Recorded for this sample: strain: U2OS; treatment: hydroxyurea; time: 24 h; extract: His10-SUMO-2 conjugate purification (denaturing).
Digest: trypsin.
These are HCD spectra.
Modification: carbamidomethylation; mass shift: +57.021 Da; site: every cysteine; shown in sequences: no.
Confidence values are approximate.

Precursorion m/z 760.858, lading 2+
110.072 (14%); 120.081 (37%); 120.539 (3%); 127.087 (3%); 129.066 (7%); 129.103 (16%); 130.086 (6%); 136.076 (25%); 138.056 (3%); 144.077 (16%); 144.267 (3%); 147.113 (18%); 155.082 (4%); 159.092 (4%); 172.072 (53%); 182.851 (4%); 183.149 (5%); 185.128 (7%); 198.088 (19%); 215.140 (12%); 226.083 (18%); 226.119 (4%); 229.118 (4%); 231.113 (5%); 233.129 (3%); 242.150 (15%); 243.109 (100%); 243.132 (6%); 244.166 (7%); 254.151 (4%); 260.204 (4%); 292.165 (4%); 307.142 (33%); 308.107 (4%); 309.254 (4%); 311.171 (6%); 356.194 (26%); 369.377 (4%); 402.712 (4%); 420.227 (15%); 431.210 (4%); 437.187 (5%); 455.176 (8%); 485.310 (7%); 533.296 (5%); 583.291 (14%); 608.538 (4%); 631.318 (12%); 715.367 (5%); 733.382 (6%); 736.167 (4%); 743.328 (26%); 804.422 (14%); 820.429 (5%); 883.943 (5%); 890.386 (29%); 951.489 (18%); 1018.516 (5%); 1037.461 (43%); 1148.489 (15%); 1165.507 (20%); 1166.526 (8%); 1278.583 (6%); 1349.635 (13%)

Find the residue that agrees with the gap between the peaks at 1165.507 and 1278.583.
With a residue mass of 113.084, leucine or isoleucine (L/I) matches the gap of 113.076.

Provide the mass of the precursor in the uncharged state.
It is 1519.701 Da, since (m/z − 1.00728) × 2 gives that value.

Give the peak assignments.
120.08 immonium F, 129.10 y(1)-H2O, 130.09 y(1)-NH3, 136.08 immonium Y, 144.08 a(1), 147.11 y(1), 172.07 b(1), 185.13 int AL, 226.08 b(2)-NH3, 242.15 int LQ, 243.11 b(2), 307.14 y(2), 308.11 int FC, 356.19 b(3), 420.23 y(3), 437.19 y(6)-NH3 2+, 455.18 int FFC, 583.29 y(4), 631.32 b(5), 743.33 y(5), 890.39 y(6), 1037.46 y(7), 1148.49 y(8)-NH3, 1165.51 y(8), 1278.58 y(9), 1349.64 y(10)

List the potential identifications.
1. [Carbamyl]-QALQFFCYICK, probability 0.99

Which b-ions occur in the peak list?
b1, b2, b3 and b5.